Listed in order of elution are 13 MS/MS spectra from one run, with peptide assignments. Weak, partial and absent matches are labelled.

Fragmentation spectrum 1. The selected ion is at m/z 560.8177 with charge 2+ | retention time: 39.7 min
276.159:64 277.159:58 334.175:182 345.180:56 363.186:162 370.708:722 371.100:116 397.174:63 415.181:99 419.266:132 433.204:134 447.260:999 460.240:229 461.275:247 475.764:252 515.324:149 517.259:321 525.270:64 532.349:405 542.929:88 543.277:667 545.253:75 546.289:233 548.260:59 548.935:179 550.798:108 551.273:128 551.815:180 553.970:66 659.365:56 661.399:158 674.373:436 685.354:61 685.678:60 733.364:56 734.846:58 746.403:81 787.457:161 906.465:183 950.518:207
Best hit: AVYLITPSEK
Confidence in the match: 0.99
Close rivals: nothing close
Calculated monoisotopic mass: 1119.6176 Da | Explained intensity: 51% | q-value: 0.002 | From protein: Syntaxin-binding protein 1 (STXBP1, P61764) | Location: 73-82 | Taxon: Homo sapiens
Assigned peaks:
y2	276.159
b3	334.175
y3-H2O	345.180
y3	363.186
internal TPSE	415.181
a4	419.266
b4	447.260
y4	460.240
y8++	475.764
y5-H2O	543.277
precursor-H2O++	551.815
b6	661.399
y6	674.373
y7	787.457
y8	950.518

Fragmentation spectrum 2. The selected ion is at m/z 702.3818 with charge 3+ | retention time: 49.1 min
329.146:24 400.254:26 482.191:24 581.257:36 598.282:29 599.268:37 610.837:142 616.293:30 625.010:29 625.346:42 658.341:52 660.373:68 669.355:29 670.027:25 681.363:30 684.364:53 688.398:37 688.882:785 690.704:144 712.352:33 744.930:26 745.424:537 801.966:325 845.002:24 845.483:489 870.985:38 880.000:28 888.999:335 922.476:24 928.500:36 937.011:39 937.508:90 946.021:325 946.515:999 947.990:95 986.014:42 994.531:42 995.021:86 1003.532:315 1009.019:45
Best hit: VNN[Deamidated]SSLIGVGYTQ[Deamidated]TLRPGVK
Confidence in the match: 0.50
Close rivals: VN[Deamidated]NSSLIGVGYTQ[Deamidated]TLRPGVK [0.45]
Same sequence; the site is what is uncertain.
From protein: Non-selective voltage-gated ion channel VDAC2 (VDAC2, P45880) | Location: 248-267 | Taxon: Homo sapiens
Assigned peaks for the leading candidate:
b3	329.146
y4	400.254
b6-H2O	598.282
b6-NH3	599.268
y11++	610.837
b6	616.293
y12++	660.373
y19+++	669.355
y13++	688.882
b7-NH3	712.352
y14++	745.424
y15++	801.966
y16++	845.483
y17-H2O++	880.000
y17++	888.999
y18-H2O++	937.508
y18++	946.515
y19-H2O++	994.531
y19-NH3++	995.021
y19++	1003.532

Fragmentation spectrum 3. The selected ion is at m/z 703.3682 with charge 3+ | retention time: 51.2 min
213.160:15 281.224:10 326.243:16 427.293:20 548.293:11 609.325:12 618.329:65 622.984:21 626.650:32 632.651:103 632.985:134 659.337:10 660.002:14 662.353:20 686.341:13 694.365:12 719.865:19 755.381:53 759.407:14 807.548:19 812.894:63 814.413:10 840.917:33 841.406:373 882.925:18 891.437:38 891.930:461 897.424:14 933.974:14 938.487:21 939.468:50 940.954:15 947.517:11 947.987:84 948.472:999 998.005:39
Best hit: IVITGDADIDHDQALAQ[Deamidated]AIK
Confidence in the match: 0.45
Close rivals: IVITGDADIDHDQ[Deamidated]ALAQAIK [0.40]
Same sequence; the site is what is uncertain.
From protein: Band 4.1-like protein 3 (EPB41L3, Q9Y2J2) | Location: 1039-1058 | Taxon: Homo sapiens
Assigned peaks for the leading candidate:
b2	213.160
b3	326.243
b4	427.293
y10++	548.293
y18+++	632.651
y18+++ 13C	632.985
y12++	662.353
y13++	719.865
y14++	755.381
y15++	812.894
y16++	841.406
y17-H2O++	882.925
y17++	891.930
y18-H2O++	939.468
y18++	948.472
y19++	998.005

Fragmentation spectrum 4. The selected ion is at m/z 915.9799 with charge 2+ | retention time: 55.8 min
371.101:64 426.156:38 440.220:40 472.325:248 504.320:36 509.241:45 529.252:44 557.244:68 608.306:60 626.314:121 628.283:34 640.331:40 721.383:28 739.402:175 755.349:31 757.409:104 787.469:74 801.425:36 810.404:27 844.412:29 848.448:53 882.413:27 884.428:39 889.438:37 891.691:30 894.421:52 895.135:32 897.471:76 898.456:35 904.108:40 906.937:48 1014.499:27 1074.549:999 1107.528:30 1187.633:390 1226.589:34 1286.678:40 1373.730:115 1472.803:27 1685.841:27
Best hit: QTQ[Deamidated]VSVLPEGGETPLFK
Confidence in the match: 0.50
Close rivals: Q[Deamidated]TQVSVLPEGGETPLFK [0.50]
Same sequence; the site is what is uncertain.
Assigned peaks for the leading candidate:
b4-H2O	440.220
y4	504.320
b6-H2O	626.314
b7-H2O	739.402
b7	757.409
y15++	801.425
y8	848.448
y10	1074.549
y11	1187.633
b12	1226.589
y13	1373.730
y14	1472.803
y16-NH3	1685.841

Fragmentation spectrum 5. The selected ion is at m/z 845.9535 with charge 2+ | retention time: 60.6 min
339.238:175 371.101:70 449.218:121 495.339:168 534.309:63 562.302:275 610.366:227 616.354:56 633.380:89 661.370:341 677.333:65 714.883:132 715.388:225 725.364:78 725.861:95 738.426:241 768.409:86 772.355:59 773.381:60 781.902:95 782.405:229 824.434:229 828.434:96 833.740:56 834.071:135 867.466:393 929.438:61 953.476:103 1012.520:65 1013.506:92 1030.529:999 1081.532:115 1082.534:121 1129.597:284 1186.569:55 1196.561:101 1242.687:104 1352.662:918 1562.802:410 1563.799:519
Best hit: unknown

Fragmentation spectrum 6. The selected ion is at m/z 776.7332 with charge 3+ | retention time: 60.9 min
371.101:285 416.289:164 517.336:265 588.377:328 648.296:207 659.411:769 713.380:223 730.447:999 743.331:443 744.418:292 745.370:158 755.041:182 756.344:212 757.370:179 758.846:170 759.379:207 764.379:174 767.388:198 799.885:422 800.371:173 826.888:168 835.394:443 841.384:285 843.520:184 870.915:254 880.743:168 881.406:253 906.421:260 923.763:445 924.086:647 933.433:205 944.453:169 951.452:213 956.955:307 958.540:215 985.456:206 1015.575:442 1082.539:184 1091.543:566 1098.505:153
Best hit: EQ[Deamidated]ASHLGGAVFSGAGN[Deamidated]IAAATGLVK
Confidence in the match: 0.90
Close rivals: nothing close
Calculated monoisotopic mass: 2327.1757 Da | Explained intensity: 63% | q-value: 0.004 | From protein: Beta-synuclein (SNCB, Q16143) | Location: 61-85 | Taxon: Homo sapiens
Assigned peaks:
y4	416.289
y5	517.336
y6	588.377
b14-H2O++	648.296
y7	659.411
y8	730.447
b16++	743.331
b17++	799.885
b18-NH3++	826.888
b18++	835.394
y9	843.520
b19++	870.915
b20++	906.421
b10-H2O	933.433
b10	951.452
b21++	956.955
y10	958.540
b22++	985.456
y11	1015.575
b24-H2O++	1082.539
b24++	1091.543
b11	1098.505

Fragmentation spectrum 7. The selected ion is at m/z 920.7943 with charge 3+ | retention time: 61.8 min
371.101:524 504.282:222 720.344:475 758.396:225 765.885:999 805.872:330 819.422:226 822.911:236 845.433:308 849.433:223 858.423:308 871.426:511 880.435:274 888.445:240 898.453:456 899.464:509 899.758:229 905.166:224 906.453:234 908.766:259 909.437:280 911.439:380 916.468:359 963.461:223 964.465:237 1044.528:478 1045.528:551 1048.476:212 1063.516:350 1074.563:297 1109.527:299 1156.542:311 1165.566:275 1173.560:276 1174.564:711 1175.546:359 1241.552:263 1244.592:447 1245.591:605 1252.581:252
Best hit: QKEVN[Deamidated]ENFAIDLIAEQ[Deamidated]PVSEVETR
Confidence in the match: 0.25
Close rivals: QKEVNEN[Deamidated]FAIDLIAEQ[Deamidated]PVSEVETR [0.25]; QKEVN[Deamidated]ENFAIDLIAEQPVSEVETR selected as M+1 [0.20]; Q[Deamidated]KEVNENFAIDLIAEQ[Deamidated]PVSEVETR [0.05]
Assigned peaks for the leading candidate:
y4	504.282
y6	720.344
b13++	758.396
y7	819.422
b15-H2O++	849.433
b15++	858.423
y8-H2O	898.453
y8-NH3	899.464
y8	916.468
y9	1045.528
b10-H2O	1156.542
b10	1174.564
y11	1245.591
y22++	1252.581

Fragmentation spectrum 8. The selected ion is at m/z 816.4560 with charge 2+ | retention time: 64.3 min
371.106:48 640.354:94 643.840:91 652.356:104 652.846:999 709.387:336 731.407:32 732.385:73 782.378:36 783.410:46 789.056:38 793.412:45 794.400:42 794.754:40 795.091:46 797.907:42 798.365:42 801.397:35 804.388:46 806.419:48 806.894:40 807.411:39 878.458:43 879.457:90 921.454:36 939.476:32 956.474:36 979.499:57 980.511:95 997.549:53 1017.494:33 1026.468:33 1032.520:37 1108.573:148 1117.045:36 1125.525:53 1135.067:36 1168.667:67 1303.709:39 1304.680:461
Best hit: ITIPVQTFSN[Deamidated]LQ[Deamidated]IR
Confidence in the match: 0.80
Close rivals: nothing close
Assigned peaks:
y11-H2O++	643.840
y11++	652.846
y12++	709.387
y6	732.385
y7	879.457
y8	980.511
y9	1108.573
y11	1304.680

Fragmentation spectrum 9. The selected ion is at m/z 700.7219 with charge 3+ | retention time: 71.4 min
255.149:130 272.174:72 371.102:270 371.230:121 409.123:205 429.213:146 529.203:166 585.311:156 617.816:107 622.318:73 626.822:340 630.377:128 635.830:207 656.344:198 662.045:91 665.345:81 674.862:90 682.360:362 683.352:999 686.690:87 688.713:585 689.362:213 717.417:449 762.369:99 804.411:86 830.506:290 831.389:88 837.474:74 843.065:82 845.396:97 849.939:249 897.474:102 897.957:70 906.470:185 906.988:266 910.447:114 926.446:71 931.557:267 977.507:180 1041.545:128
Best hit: ELAKVEEEIQTLSQ[Deamidated]VLAAK
Confidence in the match: 0.85
Close rivals: nothing close
Calculated monoisotopic mass: 2099.1362 Da | Explained intensity: 37% | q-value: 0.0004 | From protein: Tumor protein D52 (TPD52, P55327) | Location: 82-100 | Taxon: Homo sapiens
Assigned peaks:
b10++	585.311
b11-H2O++	626.822
y6	630.377
b11++	635.830
y7	717.417
y8	830.506
b15++	849.939
b16-H2O++	897.474
b16-NH3++	897.957
b16++	906.470
b8-H2O	910.447
y9	931.557
b18++	977.507
b9	1041.545

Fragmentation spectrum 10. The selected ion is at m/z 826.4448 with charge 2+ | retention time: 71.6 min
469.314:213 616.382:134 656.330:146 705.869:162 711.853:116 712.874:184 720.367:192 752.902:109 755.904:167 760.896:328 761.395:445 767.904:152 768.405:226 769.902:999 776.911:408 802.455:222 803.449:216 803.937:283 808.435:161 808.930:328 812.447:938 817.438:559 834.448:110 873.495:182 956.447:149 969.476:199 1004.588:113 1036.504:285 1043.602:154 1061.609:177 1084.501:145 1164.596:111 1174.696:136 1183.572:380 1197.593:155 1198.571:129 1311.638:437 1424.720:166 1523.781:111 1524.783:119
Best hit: LVKGGDLFDAITSSTK
Confidence in the match: 0.65
Close rivals: nothing close
Assigned peaks:
y14-NH3++	711.853
y14++	720.367
y15-H2O++	760.896
y15-NH3++	761.395
y15++	769.902
precursor-H2O++	817.438
y9	969.476
y11	1197.593
y13	1311.638

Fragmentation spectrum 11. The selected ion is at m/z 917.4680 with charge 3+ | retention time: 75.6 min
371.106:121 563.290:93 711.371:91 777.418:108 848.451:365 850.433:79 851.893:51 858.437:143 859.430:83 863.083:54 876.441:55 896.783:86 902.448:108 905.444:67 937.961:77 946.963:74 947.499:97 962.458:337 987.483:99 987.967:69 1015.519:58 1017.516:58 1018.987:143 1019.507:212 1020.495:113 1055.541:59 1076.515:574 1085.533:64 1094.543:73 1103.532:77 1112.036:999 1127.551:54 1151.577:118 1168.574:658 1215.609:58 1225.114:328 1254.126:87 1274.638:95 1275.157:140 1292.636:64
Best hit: TTVLLADINDFN[Deamidated]TVNEIYKQYFK
Confidence in the match: 0.35
Close rivals: TTVLLADINDFNTVN[Deamidated]EIYKQYFK [0.20]; TTVLLADIN[Deamidated]DFNTVNEIYKQYFK [0.15]; TTVLLADINDFNTVNEIYKQ[Deamidated]YFK [0.15]
Same sequence; the site is what is uncertain.
From protein: 2-iminobutanoate/2-iminopropanoate deaminase (RIDA, P52758) | Location: 79-101 | Taxon: Homo sapiens
Assigned peaks for the leading candidate:
y6-NH3	859.430
y14++	905.444
y15++	962.458
y16++	1018.987
y17++	1076.515
y18-NH3++	1103.532
y18++	1112.036
y19++	1168.574
y9-NH3	1215.609
y20++	1225.114
y21++	1274.638

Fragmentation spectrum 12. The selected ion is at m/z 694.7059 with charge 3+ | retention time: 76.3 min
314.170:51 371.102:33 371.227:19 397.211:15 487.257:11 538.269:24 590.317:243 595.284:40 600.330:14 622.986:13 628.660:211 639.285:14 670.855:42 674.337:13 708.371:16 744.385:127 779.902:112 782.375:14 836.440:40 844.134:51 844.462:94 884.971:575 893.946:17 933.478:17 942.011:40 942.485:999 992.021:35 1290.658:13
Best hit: VVDPLAFTDVFVALGPQ[Deamidated]HR
Confidence in the match: 0.95
Close rivals: nothing close
Calculated monoisotopic mass: 2081.0946 Da | Explained intensity: 88% | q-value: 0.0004 | From protein: Hyaluronan and proteoglycan link protein 4 (HAPLN4, Q86UW8) | Location: 89-107 | Taxon: Homo sapiens
Assigned peaks:
b3	314.170
y4	538.269
y16+++	590.317
y5	595.284
y17+++	628.660
y12++	670.855
y6	708.371
y13++	744.385
y14++	779.902
y15++	836.440
y16++	884.971
y17-H2O++	933.478
y17++	942.485
y18++	992.021

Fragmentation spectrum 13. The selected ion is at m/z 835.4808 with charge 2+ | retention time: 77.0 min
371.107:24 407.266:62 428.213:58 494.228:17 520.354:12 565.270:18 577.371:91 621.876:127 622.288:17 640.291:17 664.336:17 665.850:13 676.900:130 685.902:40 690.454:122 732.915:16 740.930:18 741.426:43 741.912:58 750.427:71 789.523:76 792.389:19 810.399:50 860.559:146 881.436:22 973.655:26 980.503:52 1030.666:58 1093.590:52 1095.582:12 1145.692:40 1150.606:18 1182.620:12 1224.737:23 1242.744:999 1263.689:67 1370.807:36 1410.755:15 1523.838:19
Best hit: AVQ[Deamidated]QPDGLAVLGIFLK
Confidence in the match: 0.95
Close rivals: nothing close
Calculated monoisotopic mass: 1668.9451 Da | Explained intensity: 94% | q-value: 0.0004 | From protein: Carbonic anhydrase 2 (CA2, P00918) | Location: 133-148 | Taxon: Homo sapiens
Assigned peaks:
y3	407.266
b4	428.213
y4	520.354
y5	577.371
y12++	621.876
b6-H2O	622.288
b6	640.291
y13-H2O++	676.900
y13++	685.902
y6	690.454
y14-H2O++	741.426
y14-NH3++	741.912
y14++	750.427
y7	789.523
b8-H2O	792.389
b8	810.399
y8	860.559
b9	881.436
b10	980.503
y10	1030.666
b11	1093.590
y11	1145.692
b12	1150.606
y12-H2O	1224.737
y12	1242.744
b13	1263.689
y13	1370.807
b14	1410.755
b15	1523.838

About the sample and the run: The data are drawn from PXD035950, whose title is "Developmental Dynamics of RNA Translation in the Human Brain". The sample comes from Homo sapiens. Experimental condition: material: cerebral cortex; time: adult. The peptides result from digestion with trypsin. Acquisition details: instrument LTQ Orbitrap Velos, fragmentation CID.